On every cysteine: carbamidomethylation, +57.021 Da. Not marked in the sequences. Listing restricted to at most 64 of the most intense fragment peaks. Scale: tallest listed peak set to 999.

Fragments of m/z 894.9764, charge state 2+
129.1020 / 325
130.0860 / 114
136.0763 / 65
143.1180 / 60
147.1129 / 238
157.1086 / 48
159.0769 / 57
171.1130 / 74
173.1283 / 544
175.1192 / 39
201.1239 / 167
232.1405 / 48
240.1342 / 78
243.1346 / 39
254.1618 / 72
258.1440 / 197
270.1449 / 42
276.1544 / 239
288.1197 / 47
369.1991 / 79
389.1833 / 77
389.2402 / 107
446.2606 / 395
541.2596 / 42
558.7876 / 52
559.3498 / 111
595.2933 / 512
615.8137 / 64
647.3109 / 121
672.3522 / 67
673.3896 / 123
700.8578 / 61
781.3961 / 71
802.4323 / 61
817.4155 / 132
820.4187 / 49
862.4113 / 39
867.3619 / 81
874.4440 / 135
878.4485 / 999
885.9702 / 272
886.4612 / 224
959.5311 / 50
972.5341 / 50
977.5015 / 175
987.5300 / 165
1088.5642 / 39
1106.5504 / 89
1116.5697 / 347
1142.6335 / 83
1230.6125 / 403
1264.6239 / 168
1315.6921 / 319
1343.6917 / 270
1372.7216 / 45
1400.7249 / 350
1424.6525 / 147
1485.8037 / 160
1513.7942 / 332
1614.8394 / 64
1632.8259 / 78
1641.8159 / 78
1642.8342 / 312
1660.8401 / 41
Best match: RPYTEGLGLENIGLEK
Probability correct: 99%
Also possible: nothing close
Share of listed intensity explained: 63%
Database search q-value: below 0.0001
Neutral mass: 1787.938 Da
Stretches of unproven order: T4-E5, G6-L7
Peaks accounted for: 129.1020 (y1-H2O+), 130.0860 (y1-NH3+), 136.0763 (immonium Y), 143.1180 (int GL-CO), 147.1129 (y1+), 171.1130 (int GL), 243.1346 (int LE), 254.1618 (b2+), 258.1440 (y2-H2O+), 276.1544 (y2+), 288.1197 (int TEG), 389.2402 (y3+), 446.2606 (y4+), 558.7876 (b10++), 559.3498 (y5+), 615.8137 (b11++), 647.3109 (b5+), 672.3522 (b12++), 673.3896 (y6+), 700.8578 (b13++), 802.4323 (y7+), 817.4155 (b7+), 874.4440 (b8+), 885.9702 (precursor-H2O++), 886.4612 (precursor-NH3++), 959.5311 (a9+), 972.5341 (y9+), 987.5300 (b9+), 1116.5697 (b10+), 1142.6335 (y11+), 1230.6125 (b11+), 1315.6921 (a12+), 1343.6917 (b12+), 1372.7216 (y13+), 1400.7249 (b13+), 1485.8037 (a14+), 1513.7942 (b14+), 1614.8394 (y15-H2O+), 1632.8259 (y15+), 1642.8342 (b15+)

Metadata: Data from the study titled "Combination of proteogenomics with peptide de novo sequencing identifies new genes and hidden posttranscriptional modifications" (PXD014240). Sampled organism(s): Sordaria macrospora. Sample details: strain: R19027 (wild type); genotype: wild type; genome: PRJNA391581; material: mycelium; time: 7 days; medium: BMM liquid medium; method: trypsin digestion, pH 8. Protease used: trypsin.